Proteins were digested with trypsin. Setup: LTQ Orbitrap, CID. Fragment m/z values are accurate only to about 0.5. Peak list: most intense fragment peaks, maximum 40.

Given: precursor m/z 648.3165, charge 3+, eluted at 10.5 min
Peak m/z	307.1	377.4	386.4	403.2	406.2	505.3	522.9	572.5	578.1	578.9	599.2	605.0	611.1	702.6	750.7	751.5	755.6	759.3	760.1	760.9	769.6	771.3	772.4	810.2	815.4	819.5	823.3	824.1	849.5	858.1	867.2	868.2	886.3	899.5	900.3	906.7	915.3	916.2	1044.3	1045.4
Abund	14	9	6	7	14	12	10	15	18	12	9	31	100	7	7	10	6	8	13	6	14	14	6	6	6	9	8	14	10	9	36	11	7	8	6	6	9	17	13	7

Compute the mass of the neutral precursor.
The expression (m/z − 1.00728) × 3 evaluates to 1941.928 Da.

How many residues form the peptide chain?
17 residues long.

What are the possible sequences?
LPSKDVMQGTDEHVVC(+57.02)K
Match probability: 0.99

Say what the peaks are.
y(2) 307.1; y(3) 406.2; y(4) 505.3; y(7) 886.3; y(9) 1044.3; y(9)++ 522.9; y(13)++ 759.3; y(14)++ 823.3; y(15)++ 867.2; y(16)++ 915.3; y(16)+++ 611.1; b(8) 899.5; b(14)++ 769.6; y(15)-H2O++ 858.1; y(16)-H2O+++ or y(16)-NH3+++ 605.0; y(6) or b(7) 771.3; y(9) iso1 1045.4

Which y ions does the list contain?
y2, y3, y4, y7, y9, y13, y14, y15 and y16.

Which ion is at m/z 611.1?
m/z 611.1 is due to y(16)+++, that is, the last 16 residues (PSKDVMQGTDEHVVCK), charge 3+.